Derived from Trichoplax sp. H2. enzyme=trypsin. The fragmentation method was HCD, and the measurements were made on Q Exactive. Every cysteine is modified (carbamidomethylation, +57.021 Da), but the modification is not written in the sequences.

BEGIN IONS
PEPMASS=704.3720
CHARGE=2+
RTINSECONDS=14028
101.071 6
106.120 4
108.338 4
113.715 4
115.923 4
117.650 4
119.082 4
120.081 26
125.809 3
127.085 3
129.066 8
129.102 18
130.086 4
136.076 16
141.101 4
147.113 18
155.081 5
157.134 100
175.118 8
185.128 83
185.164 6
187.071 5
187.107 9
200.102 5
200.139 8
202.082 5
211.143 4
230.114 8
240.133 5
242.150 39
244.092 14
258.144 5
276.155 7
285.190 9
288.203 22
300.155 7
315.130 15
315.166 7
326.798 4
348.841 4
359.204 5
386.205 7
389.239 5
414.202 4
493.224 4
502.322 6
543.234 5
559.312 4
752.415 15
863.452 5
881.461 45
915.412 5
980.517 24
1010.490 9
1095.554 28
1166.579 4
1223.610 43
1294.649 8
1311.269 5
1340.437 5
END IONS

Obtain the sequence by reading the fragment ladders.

Precursor m/z = 704.3720, charge = 2+, neutral mass = 1406.729 Da.

y ions, from the C-terminus, starting at water plus a proton (19.018):
y1 147.113: +128.095 = K
y2 276.155: +129.042 = E
y3 389.239: +113.084 = L/I
y4 502.322: +113.083 = L/I
y6 752.415: +250.093 = a gap that could be S + Y
y7 881.461: +129.046 = E
y8 980.517: +99.056 = V
y9 1095.554: +115.037 = D
y10 1166.579: +71.025 = A
y11 1223.610: +57.031 = G
y12 1294.649: +71.039 = A
What is left from the last y ion to MH+: 113.09 = L/I

Reading from the N-terminal end, the b series starts at a proton (1.007):
b2 185.128: +184.121 = a gap that could be A + L/I
b3 242.150: +57.022 = G

Sequence with mass gaps: LAGADVE[250.093 Da]LLEK. Read L as L or I.

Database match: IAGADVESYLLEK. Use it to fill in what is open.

The gap of 250.093 is SY, calculated 250.095.
Total: 1406.729 Da calculated, 1406.729 Da from the precursor.

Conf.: 99%
Identified fragments: internal AG-CO 101.071; internal AG 129.066; y1-H2O 129.102; y1-NH3 130.086; immonium Y 136.076; y1 147.113; a2 157.134; b2 185.128; internal AD 187.071; internal AGA 200.102; b3 242.150; internal GAD 244.092; y2-H2O 258.144; y2 276.155; internal AGAD 315.130; y3 389.239; internal ESYL 493.224; y4 502.322; y6 752.415; y7-H2O 863.452; y7 881.461; y8 980.517; y9 1095.554; y10 1166.579; y11 1223.610; y12 1294.649